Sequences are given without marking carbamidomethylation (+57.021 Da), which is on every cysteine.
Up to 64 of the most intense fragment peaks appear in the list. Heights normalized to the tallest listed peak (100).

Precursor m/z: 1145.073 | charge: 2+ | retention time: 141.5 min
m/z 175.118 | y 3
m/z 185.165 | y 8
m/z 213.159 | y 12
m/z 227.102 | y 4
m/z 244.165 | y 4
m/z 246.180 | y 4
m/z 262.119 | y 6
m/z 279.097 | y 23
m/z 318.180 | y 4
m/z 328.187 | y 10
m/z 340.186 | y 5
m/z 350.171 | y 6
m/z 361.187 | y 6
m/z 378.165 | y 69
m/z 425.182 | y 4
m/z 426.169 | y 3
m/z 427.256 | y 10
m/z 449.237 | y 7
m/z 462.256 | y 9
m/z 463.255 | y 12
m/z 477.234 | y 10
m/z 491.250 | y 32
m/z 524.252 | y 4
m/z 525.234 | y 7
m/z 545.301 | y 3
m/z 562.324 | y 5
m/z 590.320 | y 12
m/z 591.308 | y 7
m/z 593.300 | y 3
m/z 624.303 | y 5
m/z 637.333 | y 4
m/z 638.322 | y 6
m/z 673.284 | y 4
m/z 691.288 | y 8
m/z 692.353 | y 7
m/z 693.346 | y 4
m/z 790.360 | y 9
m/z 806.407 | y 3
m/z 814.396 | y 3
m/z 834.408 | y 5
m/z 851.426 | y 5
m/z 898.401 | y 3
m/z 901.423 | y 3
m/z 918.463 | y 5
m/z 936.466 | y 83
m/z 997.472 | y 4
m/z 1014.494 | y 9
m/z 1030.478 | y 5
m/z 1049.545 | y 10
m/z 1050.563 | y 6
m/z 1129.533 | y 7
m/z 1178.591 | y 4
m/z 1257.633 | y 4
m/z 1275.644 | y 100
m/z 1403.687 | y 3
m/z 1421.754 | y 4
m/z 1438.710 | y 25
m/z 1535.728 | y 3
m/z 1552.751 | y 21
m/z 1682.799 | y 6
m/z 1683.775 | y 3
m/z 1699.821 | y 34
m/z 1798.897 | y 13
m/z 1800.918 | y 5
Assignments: 246.180: y2 +VK, 462.256: y4 +SE, 692.353: y6 +TE, 936.466: y8 +PF, 1049.545: y9 +I, 1178.591: y10 +E, 1275.644: y11 +P, 638.322: y11 2+, 1438.710: y12 +Y, 1552.751: y13 +N, 1699.821: y14 +F, 1798.897: y15 +V, 279.097: b2 +YD, 378.165: b3 +V, 491.250: b4 +I, 590.320: b5 +V, 851.426: b7 +FN, 1014.494: b8 +Y, 918.463: y8-H2O, 1257.633: y11-H2O, 1535.728: y13-NH3, 1682.799: y14-NH3, 834.408: b7-NH3, 997.472: b8-NH3, 350.171: a3, 463.255: a4, 562.324: a5, 185.165: internal-VI-CO, 213.159: internal-VI, 227.102: internal-PE, 262.119: internal-FN, 328.187: internal-DVI, 340.186: internal-PEI, 361.187: internal-VFN, 425.182: internal-FNY, 427.256: internal-DVIV, 524.252: internal-VFNY, 691.288: internal-PFTESE
Potential peptides:
* YDVIVFNYPEIPFTESEVK (prob. 99%)
Modifications: none
Chemical formula: C109H157N21O33
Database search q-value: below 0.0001
Source protein: Uncharacterized protein aq_1776 (aq_1776, O67652)
Location: 48-66
Precursor neutral mass: 2288.131 Da

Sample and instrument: The material is from Aquifex aeolicus. Sample details: strain: VF5; material: cells; medium: SME mineral medium with thiosulfate under H2/CO2; time: late exponential phase; extract: total protein extract (5% SDS), S-Trap digestion. The protease used was trypsin. Fragmentation: HCD; instrument: Q Exactive.